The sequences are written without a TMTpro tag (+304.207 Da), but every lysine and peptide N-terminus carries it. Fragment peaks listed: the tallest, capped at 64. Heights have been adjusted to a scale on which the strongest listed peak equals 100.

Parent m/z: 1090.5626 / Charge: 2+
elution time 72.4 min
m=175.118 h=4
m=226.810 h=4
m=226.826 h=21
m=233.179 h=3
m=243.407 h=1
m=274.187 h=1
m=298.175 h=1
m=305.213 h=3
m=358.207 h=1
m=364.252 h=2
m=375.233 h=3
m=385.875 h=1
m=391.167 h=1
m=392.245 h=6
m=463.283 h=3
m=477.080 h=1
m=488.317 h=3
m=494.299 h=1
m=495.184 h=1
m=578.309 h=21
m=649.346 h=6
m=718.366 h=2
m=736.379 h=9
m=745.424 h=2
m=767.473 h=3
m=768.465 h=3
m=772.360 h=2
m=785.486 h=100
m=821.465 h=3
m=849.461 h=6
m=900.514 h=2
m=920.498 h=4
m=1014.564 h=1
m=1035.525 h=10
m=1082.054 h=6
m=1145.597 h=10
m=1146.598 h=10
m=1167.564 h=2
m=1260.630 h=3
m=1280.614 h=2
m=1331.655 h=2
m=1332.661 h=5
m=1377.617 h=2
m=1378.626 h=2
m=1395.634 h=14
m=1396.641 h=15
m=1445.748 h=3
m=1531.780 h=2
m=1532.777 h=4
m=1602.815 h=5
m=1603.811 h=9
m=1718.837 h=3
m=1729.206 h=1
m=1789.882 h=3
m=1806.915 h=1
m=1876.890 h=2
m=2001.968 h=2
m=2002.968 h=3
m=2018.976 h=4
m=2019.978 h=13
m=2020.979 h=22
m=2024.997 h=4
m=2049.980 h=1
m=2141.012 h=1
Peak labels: y1+ (175.118) | y2+ (274.187) | internal-PSL (298.175) | whole tag (305.213) | y3-NH3+ (358.207) | a1+ (364.252) | y3+ (375.233) | b1+ (392.245) | b2+ (463.283) | y4+ (488.317) | b3+ (578.309) | b4+ (649.346) | b5-H2O+ (718.366) | b5+ (736.379) | y7-H2O+ (767.473) | y7-NH3+ (768.465) | y7+ (785.486) | a6+ (821.465) | b6+ (849.461) | y8+ (900.514) | b7+ (920.498) | y9+ (1014.564) | b8+ (1035.525) | parent-NH3++ (1082.054) | y10+ (1145.597) | y10+ isotope (1146.598) | y11+ (1260.630) | b10+ (1280.614) | y12+ (1331.655) | b11-H2O+ (1377.617) | b11-H2O+ isotope (1378.626) | b11+ (1395.634) | b11+ isotope (1396.641) | y14+ (1531.780) | y15+ (1602.815) | y15+ isotope (1603.811)
Peptide candidates:
- SADASLADMNDPSLITVR | very strong
Formula: C85[13C]7H155N23[15N]2O33S | Precursor mass error: -0.4 ppm | Intensity explained: 71% | Residues the ladder does not order: P12-L14

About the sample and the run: The digest was prepared with trypsin. Instrument used: Orbitrap Fusion Lumos.